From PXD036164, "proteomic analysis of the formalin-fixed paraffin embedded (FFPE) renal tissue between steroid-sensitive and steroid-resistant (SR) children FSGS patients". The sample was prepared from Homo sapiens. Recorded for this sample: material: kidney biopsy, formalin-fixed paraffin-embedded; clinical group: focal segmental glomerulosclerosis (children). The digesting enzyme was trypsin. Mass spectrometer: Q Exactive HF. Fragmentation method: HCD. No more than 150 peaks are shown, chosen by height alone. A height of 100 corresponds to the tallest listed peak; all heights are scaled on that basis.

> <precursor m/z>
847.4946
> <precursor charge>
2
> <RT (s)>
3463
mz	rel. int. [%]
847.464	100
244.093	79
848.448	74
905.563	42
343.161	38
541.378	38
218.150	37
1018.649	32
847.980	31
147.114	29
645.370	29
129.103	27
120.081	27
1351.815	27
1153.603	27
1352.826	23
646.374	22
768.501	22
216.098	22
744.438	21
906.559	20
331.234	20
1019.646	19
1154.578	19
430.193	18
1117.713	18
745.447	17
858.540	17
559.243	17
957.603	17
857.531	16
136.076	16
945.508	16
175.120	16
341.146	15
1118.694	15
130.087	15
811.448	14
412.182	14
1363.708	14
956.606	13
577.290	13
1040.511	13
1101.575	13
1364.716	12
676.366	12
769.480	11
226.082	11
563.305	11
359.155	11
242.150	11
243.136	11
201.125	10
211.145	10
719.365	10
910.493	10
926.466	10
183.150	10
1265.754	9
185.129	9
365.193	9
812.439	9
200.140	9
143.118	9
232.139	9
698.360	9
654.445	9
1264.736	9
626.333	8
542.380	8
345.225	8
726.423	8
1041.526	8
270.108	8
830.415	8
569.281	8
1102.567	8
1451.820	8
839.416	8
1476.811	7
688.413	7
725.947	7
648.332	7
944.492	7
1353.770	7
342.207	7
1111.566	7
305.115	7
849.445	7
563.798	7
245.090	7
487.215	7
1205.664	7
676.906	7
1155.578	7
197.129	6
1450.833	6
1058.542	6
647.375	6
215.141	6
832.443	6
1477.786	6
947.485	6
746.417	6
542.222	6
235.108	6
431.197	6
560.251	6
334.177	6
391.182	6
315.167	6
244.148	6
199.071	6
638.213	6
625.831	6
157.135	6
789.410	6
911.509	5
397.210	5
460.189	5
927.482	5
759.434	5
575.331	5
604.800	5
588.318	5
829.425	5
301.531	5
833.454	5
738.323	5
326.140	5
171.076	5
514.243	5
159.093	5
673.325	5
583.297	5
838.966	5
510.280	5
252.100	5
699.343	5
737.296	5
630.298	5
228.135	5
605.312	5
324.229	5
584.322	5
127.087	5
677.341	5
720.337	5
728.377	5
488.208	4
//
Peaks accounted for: 244.093 b2 | 905.563 y8 | 343.161 b3 | 541.378 y5 | 218.150 y2 | 1018.649 y9 | 147.114 y1 | 129.103 y1-18 | 120.081 imm(F) | 1351.815 y12 | 1153.603 b10 | 1352.826 y12 M+1 | 768.501 y7 | 216.098 a2 | 906.559 y8 M+1 | 331.234 y3 | 1019.646 y9 M+1 | 430.193 b4 | 1117.713 y10 | 559.243 b5-18 | 130.087 y1-17 | 412.182 b4-18 | 1040.511 b9 | 226.082 b2-18 | 201.125 y2-17 | 211.145 internal LP | 926.466 b8 | 183.150 internal LP-28 | 185.129 internal IA | 365.193 internal IHN | 200.140 y2-18 | 654.445 y6 | 626.333 b11^2 M+1 | 542.380 y5 M+1 | 1476.811 b13 | 725.947 y13^2 | 235.108 internal SF | 431.197 b4 M+1 | 560.251 b5-18 M+1 | 334.177 internal VSF | 315.167 a3 | 625.831 b11^2 | 157.135 internal IA-28 | 789.410 b7 | 326.140 b3-17 | 838.966 precursor-17^2 | 228.135 internal NL | 324.229 internal LPI
Sequences that fit:
1) NEVSFVIHNLPIIAK (confidence 99%)
Modified residues: none
Chemical formula: C79H128N20O21
Calculated mass: 1692.9563 Da
Intensity explained: 43%
Protein match: Selenide, water dikinase 2 (SEPHS2, Q99611)